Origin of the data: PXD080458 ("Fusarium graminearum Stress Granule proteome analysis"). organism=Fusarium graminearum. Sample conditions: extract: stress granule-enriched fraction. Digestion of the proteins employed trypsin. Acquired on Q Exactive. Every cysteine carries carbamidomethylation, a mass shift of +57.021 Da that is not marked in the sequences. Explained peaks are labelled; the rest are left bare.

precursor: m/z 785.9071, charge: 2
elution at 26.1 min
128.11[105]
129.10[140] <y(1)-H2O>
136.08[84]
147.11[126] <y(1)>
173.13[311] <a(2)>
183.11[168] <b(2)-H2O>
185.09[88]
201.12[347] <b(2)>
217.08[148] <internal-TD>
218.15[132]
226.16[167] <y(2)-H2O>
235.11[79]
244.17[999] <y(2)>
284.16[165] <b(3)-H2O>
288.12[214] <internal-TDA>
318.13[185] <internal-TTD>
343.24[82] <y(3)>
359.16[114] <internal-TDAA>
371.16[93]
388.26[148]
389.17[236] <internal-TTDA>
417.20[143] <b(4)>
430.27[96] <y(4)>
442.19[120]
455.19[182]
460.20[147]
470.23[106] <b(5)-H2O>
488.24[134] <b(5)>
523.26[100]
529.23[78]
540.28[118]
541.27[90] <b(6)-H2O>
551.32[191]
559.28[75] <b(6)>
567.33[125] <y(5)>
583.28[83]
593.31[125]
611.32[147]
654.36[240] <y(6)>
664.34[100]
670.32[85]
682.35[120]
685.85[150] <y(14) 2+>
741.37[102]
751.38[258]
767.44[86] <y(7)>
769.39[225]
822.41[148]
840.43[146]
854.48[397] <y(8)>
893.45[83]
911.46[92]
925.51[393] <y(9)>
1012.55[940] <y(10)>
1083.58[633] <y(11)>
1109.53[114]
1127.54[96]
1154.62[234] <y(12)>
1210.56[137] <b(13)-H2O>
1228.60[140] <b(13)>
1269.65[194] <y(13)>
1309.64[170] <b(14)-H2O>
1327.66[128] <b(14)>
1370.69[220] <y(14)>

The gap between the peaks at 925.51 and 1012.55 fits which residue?
The residue matching the gap of 87.04 is serine (S), residue mass 87.03.

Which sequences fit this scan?
1) VTTDAASASLSHSVPK, confident, 99%

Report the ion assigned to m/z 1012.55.
The identity of the m/z 1012.55 peak is y(10): the last 10 residues (SASLSHSVPK), charge 1+.

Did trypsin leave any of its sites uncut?
None present.

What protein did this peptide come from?
Pyruvate dehydrogenase E1 component subunit alpha (FUG_LOCUS407464, A0A2H3HTB8, Gibberella zeae), residues 29 to 44.